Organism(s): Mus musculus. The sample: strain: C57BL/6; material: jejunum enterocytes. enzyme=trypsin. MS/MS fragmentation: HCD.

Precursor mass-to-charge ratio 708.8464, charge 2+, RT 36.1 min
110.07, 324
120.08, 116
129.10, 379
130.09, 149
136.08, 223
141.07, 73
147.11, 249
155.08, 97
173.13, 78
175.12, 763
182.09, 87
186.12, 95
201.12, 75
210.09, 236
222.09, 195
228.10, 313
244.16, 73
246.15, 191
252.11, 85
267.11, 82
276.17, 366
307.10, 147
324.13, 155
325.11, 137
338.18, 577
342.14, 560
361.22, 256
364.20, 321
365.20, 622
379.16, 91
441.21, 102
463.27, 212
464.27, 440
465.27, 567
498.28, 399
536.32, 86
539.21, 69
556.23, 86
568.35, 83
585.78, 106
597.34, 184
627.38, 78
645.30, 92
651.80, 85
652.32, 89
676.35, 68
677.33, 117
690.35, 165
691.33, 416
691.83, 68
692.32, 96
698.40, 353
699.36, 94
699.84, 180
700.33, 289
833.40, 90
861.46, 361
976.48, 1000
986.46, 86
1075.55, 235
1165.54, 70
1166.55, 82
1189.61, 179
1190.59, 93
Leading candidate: (ac)-ANNVDYTVHSVR (confidence 70%); or something else (confidence 30%)
Annotation: 976.48: y8, 175.12: y1, 338.18: int(TVH), 342.14: b3, 498.28: y4, 861.46: y7, 698.40: y6, 110.07: immonium H, 228.10: b2, 700.33: precursor-NH3 2+, 361.22: y3, 210.09: b2-H2O, 1075.55: y9, 136.08: immonium Y, 597.34: y5, 699.84: precursor-H2O 2+, 1189.61: y10, 324.13: b3-H2O, 325.11: b3-NH3, 441.21: b4, 652.32: y11 2+, 556.23: b5, 173.13: int(TV-CO), 201.12: int(TV), 539.21: b5-NH3